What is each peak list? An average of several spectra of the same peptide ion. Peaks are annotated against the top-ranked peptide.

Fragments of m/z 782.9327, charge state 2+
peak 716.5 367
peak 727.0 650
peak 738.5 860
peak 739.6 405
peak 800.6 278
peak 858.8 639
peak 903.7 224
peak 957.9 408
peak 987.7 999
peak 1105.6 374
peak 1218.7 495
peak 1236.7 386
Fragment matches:
858.8	y8
1236.7	y12
1105.6	b11
1218.7	b12 +I
Interpretation: ITNYSGADGILIVTK
Assignment confidence: probable, 90%
Modified residues: none | Elemental formula: C70H117N17O23 | Bonds covered: 4 of 14 | Order not shown by the fragments: I1-N3, Y4-A7, D8-L11, V13-K15

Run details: Sample: Plasmodium falciparum. Acquired with CID fragmentation. The fragment scans are low resolution (about ±0.5 m/z).